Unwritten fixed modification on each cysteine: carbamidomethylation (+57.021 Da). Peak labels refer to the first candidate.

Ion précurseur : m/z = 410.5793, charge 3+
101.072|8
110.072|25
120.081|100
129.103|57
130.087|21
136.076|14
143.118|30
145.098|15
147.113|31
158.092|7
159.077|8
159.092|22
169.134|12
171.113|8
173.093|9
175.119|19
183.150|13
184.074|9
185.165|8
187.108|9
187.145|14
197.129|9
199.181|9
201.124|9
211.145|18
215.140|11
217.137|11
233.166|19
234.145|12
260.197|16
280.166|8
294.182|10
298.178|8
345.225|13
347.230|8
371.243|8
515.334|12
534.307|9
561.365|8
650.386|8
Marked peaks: 175.12 y(1) | 345.23 y(3) | 515.33 y(5) | 173.09 b(2) | 158.09 y(1)-17 | 145.10 a(2)
Plausible peptides:
#1 TALVTGATGLLGR	very likely, 90%
Molecular formula: C53H96N16O17
Matched intensity: 12%
Bonds covered: 4 of 12
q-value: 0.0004
Organism: Neurospora crassa
Neutral mass: 1228.716 Da

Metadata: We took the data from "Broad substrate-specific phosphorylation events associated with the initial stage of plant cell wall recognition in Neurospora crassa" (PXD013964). Organism of origin: Neurospora crassa. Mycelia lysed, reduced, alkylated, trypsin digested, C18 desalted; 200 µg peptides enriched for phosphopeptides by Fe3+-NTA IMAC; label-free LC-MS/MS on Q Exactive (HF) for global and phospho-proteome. Conditions of this sample: strain: FGSC 2489; genotype: wild type; medium: Vogel's salts, pre-grown on 2% sucrose; treatment: cellobiose; dose: 0.5%; time: 2 minute. Digestion enzyme: trypsin.